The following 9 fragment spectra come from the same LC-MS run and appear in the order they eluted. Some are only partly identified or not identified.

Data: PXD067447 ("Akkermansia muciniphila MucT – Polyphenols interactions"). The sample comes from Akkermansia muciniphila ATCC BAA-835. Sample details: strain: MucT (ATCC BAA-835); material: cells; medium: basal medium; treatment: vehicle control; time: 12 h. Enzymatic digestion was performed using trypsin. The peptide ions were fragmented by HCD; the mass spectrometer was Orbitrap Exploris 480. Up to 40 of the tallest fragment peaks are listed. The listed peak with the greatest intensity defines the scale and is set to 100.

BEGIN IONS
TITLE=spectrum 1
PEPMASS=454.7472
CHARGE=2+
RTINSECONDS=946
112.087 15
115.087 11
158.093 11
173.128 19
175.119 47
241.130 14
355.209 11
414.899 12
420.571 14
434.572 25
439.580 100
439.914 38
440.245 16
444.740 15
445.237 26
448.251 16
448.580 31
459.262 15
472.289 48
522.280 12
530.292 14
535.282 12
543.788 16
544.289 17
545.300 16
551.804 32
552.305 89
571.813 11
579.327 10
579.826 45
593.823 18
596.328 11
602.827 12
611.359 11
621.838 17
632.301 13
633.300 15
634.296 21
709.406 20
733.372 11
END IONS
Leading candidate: LSYPVSSR [90%]
PTMs: none; Calculated monoisotopic mass: 907.4763 Da; Error: +3.9 ppm; Matched intensity: 14%
Interpreted peaks:
175.119  y1
448.251  y4
545.300  y5
158.093  y1-17
173.128  a2
112.087  immonium R-17

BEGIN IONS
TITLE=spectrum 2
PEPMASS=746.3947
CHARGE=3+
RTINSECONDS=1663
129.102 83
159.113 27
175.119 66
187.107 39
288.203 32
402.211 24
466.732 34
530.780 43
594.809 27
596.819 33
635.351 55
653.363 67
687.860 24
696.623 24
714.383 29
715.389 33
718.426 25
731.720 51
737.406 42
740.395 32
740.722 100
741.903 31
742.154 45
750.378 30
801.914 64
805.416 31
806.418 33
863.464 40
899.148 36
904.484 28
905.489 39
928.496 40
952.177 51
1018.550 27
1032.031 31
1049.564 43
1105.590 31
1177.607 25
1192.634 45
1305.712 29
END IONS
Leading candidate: RRYTPEEKQSVLDFIAER [90%]
PTMs: none; Calculated monoisotopic mass: 2236.1600 Da; Error: +1.0 ppm; Matched intensity: 49%
Interpreted peaks:
175.119  y1
635.351  y5
750.378  y6
863.464  y7
1049.564  y9
1305.712  y11
653.363  y11(2+)
402.211  b6(2+)
466.732  b7(2+)
530.780  b8(2+)
594.809  b9(2+)
687.860  b11(2+)
801.914  b13(2+)
1032.031  b17(2+)
740.395  precursor-18(3+)
740.722  precursor-17(3+)
159.113  internal-SV-28
187.107  internal-SV

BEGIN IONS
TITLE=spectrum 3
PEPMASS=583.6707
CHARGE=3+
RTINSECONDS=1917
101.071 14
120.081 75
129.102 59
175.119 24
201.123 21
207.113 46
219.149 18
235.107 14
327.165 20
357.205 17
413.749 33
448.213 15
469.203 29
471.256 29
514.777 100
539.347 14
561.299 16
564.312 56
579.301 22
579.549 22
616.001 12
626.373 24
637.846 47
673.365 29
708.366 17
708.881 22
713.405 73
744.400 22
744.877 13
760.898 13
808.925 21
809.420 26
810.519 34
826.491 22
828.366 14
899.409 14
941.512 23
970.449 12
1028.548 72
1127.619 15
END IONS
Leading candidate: SFSFITKQPPGSVLLK [60%]
Interpreted peaks:
810.519  y8
235.107  b2
469.203  b4
129.102  y1-18
207.113  a2
101.071  immonium Q
120.081  immonium F
Another precursor seems to contribute: QSGVDTKEAAAFVSDISSHVKR/4 at m/z 583.80, with y1 175.119, y5 626.373, y6 713.405, y7 826.491, y8 941.512, y9 1028.548, y10 1127.619

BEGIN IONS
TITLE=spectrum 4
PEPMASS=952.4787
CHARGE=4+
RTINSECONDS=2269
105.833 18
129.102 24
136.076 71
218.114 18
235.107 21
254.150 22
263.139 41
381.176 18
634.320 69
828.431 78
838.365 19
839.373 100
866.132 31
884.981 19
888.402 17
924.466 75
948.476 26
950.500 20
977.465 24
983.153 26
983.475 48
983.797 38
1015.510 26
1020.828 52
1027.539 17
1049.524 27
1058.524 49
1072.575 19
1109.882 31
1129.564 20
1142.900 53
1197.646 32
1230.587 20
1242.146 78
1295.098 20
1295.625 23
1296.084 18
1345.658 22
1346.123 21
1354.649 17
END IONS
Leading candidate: GRFHFQDGAVLRGTLLMENDSDETKEILPGVYAGA [90%]
PTMs: none; Calculated monoisotopic mass: 3805.8734 Da; Error: +3.2 ppm; Matched intensity: 50%
Interpreted peaks:
218.114  y3
381.176  y4
634.320  y7
888.402  b7
828.431  b15(2+)
884.981  b16(2+)
950.500  b17(2+)
1129.564  b20(2+)
1230.587  b22(2+)
1295.098  b23(2+)
1345.658  b24(2+)
983.153  b26(3+)
1020.828  b27(3+)
1058.524  b28(3+)
1109.882  b30(3+)
1142.900  b31(3+)
235.107  internal-YA
254.150  internal-PGV
263.139  internal-VY
136.076  immonium Y

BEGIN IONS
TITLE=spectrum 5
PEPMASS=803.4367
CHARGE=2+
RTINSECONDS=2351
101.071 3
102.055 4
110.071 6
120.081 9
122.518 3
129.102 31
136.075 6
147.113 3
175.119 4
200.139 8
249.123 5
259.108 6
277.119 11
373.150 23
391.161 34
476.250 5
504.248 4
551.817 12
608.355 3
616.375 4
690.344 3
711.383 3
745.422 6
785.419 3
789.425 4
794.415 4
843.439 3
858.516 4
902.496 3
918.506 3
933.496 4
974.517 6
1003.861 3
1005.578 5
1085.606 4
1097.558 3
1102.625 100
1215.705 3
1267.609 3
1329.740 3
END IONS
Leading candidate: EFNIPFLEAERLK [99%]
PTMs: none; Calculated monoisotopic mass: 1604.8562 Da; Error: +1.6 ppm; Matched intensity: 81%
Interpreted peaks:
147.113  y1
616.375  y5
745.422  y6
858.516  y7
1005.578  y8
1102.625  y9
551.817  y9(2+)
1215.705  y10
608.355  y10(2+)
1329.740  y11
277.119  b2
391.161  b3
504.248  b4
129.102  y1-18
1085.606  y9-17
259.108  b2-18
373.150  b3-18
843.439  b7-18
102.055  a1
249.123  a2
476.250  a4
794.415  precursor-18(2+)
120.081  immonium F

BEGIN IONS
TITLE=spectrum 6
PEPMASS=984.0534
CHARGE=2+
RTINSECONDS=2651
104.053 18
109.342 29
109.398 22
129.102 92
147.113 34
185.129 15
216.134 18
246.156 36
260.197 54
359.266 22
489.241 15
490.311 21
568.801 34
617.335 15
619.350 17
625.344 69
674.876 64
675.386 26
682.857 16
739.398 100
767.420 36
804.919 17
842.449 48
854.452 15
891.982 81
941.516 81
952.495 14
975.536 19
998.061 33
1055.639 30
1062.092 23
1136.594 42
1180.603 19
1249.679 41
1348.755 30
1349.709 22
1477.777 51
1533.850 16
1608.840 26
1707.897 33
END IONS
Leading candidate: ALIPRPETEELVEMVLK [99%]
PTMs: none; Calculated monoisotopic mass: 1966.0809 Da; Error: +5.8 ppm; Matched intensity: 64%
Interpreted peaks:
147.113  y1
260.197  y2
359.266  y3
490.311  y4
619.350  y5
891.982  y15(2+)
185.129  b2
1136.594  b10
568.801  b10(2+)
1249.679  b11
625.344  b11(2+)
1348.755  b12
674.876  b12(2+)
1477.777  b13
739.398  b13(2+)
1608.840  b14
804.919  b14(2+)
1707.897  b15
854.452  b15(2+)
129.102  y1-18
975.536  precursor-17(2+)
104.053  immonium M

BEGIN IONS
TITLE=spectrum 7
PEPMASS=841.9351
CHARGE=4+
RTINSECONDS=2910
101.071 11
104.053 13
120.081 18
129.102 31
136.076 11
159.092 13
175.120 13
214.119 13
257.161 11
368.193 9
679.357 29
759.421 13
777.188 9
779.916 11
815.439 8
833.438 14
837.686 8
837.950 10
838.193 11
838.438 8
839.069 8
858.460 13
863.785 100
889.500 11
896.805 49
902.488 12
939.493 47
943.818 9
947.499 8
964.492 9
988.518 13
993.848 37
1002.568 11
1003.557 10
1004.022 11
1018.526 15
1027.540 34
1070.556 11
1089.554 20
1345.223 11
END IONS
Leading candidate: VGGATYQVPLEVDPARSESLAM(+15.99)RWIVNYAR [90%]
PTMs: oxidation on M22; Calculated monoisotopic mass: 3363.7034 Da; Error: +2.3 ppm; Matched intensity: 61%
Interpreted peaks:
175.120  y1
1018.526  y17(2+)
679.357  y17(3+)
863.785  y22(3+)
896.805  y23(3+)
939.493  y24(3+)
993.848  y25(3+)
1027.540  y26(3+)
214.119  b3
368.193  b5-18
129.102  a2
837.686  precursor-17(4+)
101.071  immonium Q
104.053  immonium M
136.076  immonium Y
159.092  immonium W

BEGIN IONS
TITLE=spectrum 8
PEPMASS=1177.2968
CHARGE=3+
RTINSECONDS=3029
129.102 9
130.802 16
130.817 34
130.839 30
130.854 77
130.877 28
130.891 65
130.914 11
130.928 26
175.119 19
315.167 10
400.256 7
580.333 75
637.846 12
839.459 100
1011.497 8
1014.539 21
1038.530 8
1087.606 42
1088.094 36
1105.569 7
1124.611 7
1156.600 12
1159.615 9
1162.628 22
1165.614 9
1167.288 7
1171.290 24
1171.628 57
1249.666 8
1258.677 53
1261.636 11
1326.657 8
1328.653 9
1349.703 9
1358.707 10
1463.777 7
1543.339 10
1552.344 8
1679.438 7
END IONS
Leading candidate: SAVGIGSLLTDGIGDTLRVSLTEDAVREVPVAYR [60%]
Interpreted peaks:
175.119  y1
580.333  y10(2+)
637.846  y11(2+)
1087.606  y19(2+)
1258.677  y23(2+)
1124.611  y32(3+)
315.167  b4
1014.539  b11
1249.666  y23-18(2+)
1552.344  b31-18(2+)
1171.290  precursor-18(3+)
1171.628  precursor-17(3+)

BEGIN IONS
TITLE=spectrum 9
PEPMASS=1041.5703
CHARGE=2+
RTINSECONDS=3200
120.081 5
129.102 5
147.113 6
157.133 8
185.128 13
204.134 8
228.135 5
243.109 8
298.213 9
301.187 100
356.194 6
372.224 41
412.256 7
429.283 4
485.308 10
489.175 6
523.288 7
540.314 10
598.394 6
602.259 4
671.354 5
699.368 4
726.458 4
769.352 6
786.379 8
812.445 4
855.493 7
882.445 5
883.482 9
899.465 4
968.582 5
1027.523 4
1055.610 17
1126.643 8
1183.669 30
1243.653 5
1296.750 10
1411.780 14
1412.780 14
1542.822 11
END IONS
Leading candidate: ALLNQMDLGASLEQLLAPGK [99%]
PTMs: none; Calculated monoisotopic mass: 2081.1191 Da; Error: +3.3 ppm; Matched intensity: 91%
Interpreted peaks:
147.113  y1
204.134  y2
301.187  y3
372.224  y4
485.308  y5
598.394  y6
855.493  y8
968.582  y9
1055.610  y10
1126.643  y11
1183.669  y12
1296.750  y13
1411.780  y14
1542.822  y15
185.128  b2
298.213  b3
412.256  b4
540.314  b5
671.354  b6
786.379  b7
899.465  b8
1027.523  b10
129.102  y1-18
523.288  b5-17
769.352  b7-17
882.445  b8-17
157.133  a2
228.135  internal-LN
243.109  internal-NQ
356.194  internal-LNQ
489.175  internal-NQMD
1412.780  y14 iso1